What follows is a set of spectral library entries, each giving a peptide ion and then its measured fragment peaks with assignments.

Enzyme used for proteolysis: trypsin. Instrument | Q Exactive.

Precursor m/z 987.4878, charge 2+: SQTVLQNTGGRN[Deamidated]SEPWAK
• {125.071, 87}
• {129.102, 277} (y1-H2O)
• {130.065, 139}
• {130.086, 192} (y1-NH3)
• {138.055, 95}
• {147.113, 306} (y1)
• {173.129, 135}
• {181.061, 119}
• {200.139, 107} (y2-H2O)
• {201.123, 178} (y2-NH3)
• {216.098, 999} (b2)
• {218.150, 438} (y2)
• {228.134, 163}
• {256.144, 239} (int(PW-CO))
• {282.107, 89}
• {284.139, 374} (int(PW))
• {286.139, 301}
• {299.135, 933} (b3-H2O)
• {299.171, 85}
• {300.117, 122} (b3-NH3)
• {317.146, 655} (b3)
• {341.218, 243} (int(VLQ))
• {355.176, 248} (int(PWA))
• {370.210, 137}
• {376.219, 313}
• {398.203, 552} (b4-H2O)
• {399.227, 150}
• {404.228, 139} (y3)
• {416.214, 186} (b4)
• {463.254, 118}
• {475.289, 94}
• {501.282, 706} (y4)
• {511.285, 91} (b5-H2O)
• {513.268, 144}
• {534.288, 106}
• {589.330, 137}
• {601.269, 156}
• {612.330, 180}
• {632.311, 94}
• {647.372, 97}
• {717.359, 312} (y6)
• {729.327, 143}
• {779.882, 89} (y14++)
• {832.387, 108} (y7)
• {842.410, 187}
• {969.547, 193}
• {1058.487, 123}
• {1102.523, 155} (y10)
• {1142.595, 109} (b11)
• {1160.607, 180}
• {1203.579, 208} (y11)
• {1257.619, 502} (b12)
• {1299.583, 88}
• {1300.587, 145} (y12-NH3)
• {1317.615, 381} (y12)
• {1427.667, 135} (y13-H2O)
• {1428.658, 258} (y13-NH3)
• {1445.691, 648} (y13)
• {1473.697, 371} (b14)
• {1474.721, 84}
• {1558.761, 430} (y14)
• {1657.845, 84} (y15)
• {1728.805, 98}
• {1758.894, 86} (y16)
Conf.: 0.99